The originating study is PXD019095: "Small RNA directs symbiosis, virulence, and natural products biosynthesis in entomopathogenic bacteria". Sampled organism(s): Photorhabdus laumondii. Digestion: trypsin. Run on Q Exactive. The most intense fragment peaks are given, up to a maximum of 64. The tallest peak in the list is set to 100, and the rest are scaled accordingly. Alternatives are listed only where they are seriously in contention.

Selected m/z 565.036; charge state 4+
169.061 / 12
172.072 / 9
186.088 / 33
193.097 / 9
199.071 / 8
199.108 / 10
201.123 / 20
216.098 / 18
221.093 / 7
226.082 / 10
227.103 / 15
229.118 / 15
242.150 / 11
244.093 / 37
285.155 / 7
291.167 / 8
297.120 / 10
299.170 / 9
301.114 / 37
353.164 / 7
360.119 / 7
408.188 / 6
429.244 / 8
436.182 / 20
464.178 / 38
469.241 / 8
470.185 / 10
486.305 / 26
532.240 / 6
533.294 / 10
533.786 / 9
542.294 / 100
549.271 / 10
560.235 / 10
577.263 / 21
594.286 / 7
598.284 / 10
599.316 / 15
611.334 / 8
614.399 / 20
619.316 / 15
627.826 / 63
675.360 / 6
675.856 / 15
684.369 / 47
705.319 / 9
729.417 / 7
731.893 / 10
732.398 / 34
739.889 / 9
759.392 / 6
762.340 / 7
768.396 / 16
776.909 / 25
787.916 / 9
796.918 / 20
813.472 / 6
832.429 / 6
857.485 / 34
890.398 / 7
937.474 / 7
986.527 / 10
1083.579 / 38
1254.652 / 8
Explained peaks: 486.305 = y4, 614.399 = y5 +K, 857.485 = y8 +GAD, 429.244 = y8++, 986.527 = y9 +E, 1083.579 = y10 +P, 542.294 = y10++, 599.316 = y11++ +N, 1254.652 = y12 +G, 627.826 = y12++, 684.369 = y13++ +L, 776.909 = y15++ +GQ, 244.093 = b2 +NE, 301.114 = b3 +G, 464.178 = b4 +Y, 577.263 = b5 +L, 705.319 = b6 +Q, 762.340 = b7 +G, 890.398 = b8 +Q, 533.294 = y10-H2O++, 533.786 = y10-NH3++, 619.316 = y12-NH3++, 675.360 = y13-H2O++, 675.856 = y13-NH3++, 739.889 = y14-NH3++, 768.396 = y15-NH3++, 832.429 = y16-NH3++, 226.082 = b2-H2O, 560.235 = b5-NH3, 216.098 = a2, 436.182 = a4, 549.271 = a5, 172.072 = int. GN, 186.088 = int. QG, 193.097 = int. GY-CO, 199.108 = int. PE-CO, 221.093 = int. GY, 227.103 = int. PE, 242.150 = int. LQ, 285.155 = int. LGN, 299.170 = int. LQG, 470.185 = int. PEGAD, 598.284 = int. PEGADK
Call: NEGYLQGQLGNPEGADKPNKK (0.99)
PTMs: none; Monoisotopic mass: 2256.1135 Da; Explained intensity: 79%; Cleavages seen: 14 of 20